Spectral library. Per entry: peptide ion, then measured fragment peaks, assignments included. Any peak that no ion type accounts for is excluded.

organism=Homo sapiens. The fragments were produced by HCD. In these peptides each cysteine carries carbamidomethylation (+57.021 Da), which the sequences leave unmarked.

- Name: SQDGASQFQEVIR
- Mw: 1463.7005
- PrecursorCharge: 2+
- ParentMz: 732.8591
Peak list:
- (101.071) 7 immonium Q
- (173.056) 7 DG internal
- (175.119) 32 y1
- (198.087) 7 b2-H2O
- (199.071) 18 b2-NH3
- (201.123) 13 EV-CO internal
- (216.098) 73 b2
- (229.118) 9 EV internal
- (244.093) 18 QD internal
- (288.203) 20 y2
- (313.114) 10 b3-H2O
- (314.098) 11 b3-NH3
- (331.124) 26 b3
- (371.117) 7 b4-NH3
- (387.271) 15 y3
- (388.146) 6 b4
- (431.188) 7 a5
- (441.173) 10 b5-H2O
- (442.158) 7 b5-NH3
- (459.183) 9 b5
- (516.314) 16 y4
- (644.371) 28 y5
- (791.441) 54 y6
- (902.480) 7 y7-NH3
- (919.500) 34 y7
- (989.513) 7 y8-NH3
- (1006.531) 100 y8
- (1077.569) 20 y9
- (1134.590) 53 y10
- (1231.603) 7 y11-H2O
- (1232.599) 7 y11-NH3
- (1249.617) 90 y11
END
Confidence: 0.99

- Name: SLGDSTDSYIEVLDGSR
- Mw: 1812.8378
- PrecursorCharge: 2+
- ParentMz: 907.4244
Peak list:
- (136.076) 52 immonium Y
- (173.128) 100 a2
- (175.119) 29 y1
- (201.123) 70 b2
- (258.144) 9 b3
- (260.087) 10 GDS internal
- (286.139) 11 LGD internal
- (319.172) 89 y3
- (373.172) 27 b4
- (434.197) 36 y4
- (526.276) 58 y9²⁺
- (547.284) 66 y5
- (646.352) 50 y6
- (775.395) 91 y7
- (888.478) 95 y8
- (1051.547) 80 y9
- (1138.571) 71 y10
- (1253.612) 68 y11
- (1354.647) 44 y12
- (1441.697) 52 y13
- (1556.722) 15 y14
- (1613.740) 59 y15
END
Confidence: 0.99